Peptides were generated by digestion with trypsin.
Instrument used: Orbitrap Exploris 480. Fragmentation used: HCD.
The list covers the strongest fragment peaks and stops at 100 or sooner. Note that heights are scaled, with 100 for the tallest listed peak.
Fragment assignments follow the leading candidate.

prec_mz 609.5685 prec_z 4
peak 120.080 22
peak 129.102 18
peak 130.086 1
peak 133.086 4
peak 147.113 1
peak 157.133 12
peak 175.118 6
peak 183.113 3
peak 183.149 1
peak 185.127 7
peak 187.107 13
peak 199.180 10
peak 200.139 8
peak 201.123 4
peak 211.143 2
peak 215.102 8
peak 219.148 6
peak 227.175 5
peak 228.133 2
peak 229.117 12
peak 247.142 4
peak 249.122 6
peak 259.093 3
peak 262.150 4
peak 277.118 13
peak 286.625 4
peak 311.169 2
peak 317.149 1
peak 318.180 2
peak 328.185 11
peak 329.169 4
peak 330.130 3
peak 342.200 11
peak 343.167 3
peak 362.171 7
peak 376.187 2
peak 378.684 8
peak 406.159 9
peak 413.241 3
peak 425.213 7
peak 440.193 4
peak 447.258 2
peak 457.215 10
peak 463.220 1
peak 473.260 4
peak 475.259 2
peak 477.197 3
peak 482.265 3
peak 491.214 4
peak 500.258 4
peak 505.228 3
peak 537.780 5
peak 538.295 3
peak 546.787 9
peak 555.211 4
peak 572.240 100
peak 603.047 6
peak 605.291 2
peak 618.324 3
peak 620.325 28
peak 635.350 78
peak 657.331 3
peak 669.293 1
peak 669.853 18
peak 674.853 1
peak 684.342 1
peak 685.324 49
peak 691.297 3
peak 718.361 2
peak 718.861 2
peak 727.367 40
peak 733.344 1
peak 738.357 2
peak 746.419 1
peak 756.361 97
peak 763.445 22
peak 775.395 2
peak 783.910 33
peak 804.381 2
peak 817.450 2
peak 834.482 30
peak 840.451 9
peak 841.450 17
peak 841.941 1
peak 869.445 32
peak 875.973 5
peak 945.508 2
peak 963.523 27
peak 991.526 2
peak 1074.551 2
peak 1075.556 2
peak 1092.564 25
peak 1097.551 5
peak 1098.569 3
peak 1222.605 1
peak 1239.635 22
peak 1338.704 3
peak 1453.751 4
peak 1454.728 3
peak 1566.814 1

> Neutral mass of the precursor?
(m/z − 1.00728) × 4 = 2434.245 Da.

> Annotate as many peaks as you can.
175.12: y1; 262.15: y2; 425.21: y3; 538.30: y4; 635.35: y5; 318.18: y5^2; 763.45: y6; 834.48: y7; 963.52: y8; 482.27: y8^2; 1092.56: y9; 546.79: y9^2; 1239.64: y10; 620.33: y10^2; 1338.70: y11; 669.85: y11^2; 727.37: y12^2; 1566.81: y13; 783.91: y13^2; 840.45: y14^2; 875.97: y15^2; 457.22: b4; 572.24: b5; 286.63: b5^2; 685.32: b6; 343.17: b6^2; 756.36: b7; 378.68: b7^2; 869.45: b8; 1097.55: b10; 618.32: y5-17; 746.42: y6-17; 817.45: y7-17; 945.51: y8-18; 473.26: y8-18^2; 1074.55: y9-18; 537.78: y9-18^2; 1222.61: y10-17; 718.36: y12-18^2; 718.86: y12-17^2; 775.40: y13-17^2; 440.19: b4-17; 555.21: b5-17; 738.36: b7-18; 1454.73: b13-18; 657.33: a6; 841.45: a8; 157.13: int. IA-28; 183.15: int. PI-28; 185.13: int. IA; 187.11: int. DV-28; 199.18: int. IL-28; 200.14: int. AK; 201.12: int. DI-28; 211.14: int. PI; 215.10: int. DV; 219.15: int. VF-28; 227.18: int. IL; 229.12: int. DI; 247.14: int. VF; 249.12: int. FE-28; 259.09: int. EE; 277.12: int. FE; 328.19: int. LDV; 330.13: int. EEA; 342.20: int. ILD; 362.17: int. DVF; 376.19: int. VFE; 406.16: int. FEE; 413.24: int. DIAI; 477.20: int. FEEA; 491.21: int. DVFE; 505.23: int. VFEE; 120.08: immonium F; 1075.56: y9-18 13C

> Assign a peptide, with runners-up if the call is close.
RGQDDIAILDVFEEAKPIYSR
ID confidence: 99%

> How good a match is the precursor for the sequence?
Theoretical m/z = 609.5696, thus error = -1.8 ppm.

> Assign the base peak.
At m/z 572.240 the ion is b5, which denotes the first 5 residues (RGQDD), charge 1+.

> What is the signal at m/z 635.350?
The m/z 635.350 peak is y5, meaning the last 5 residues (PIYSR), charge 1+.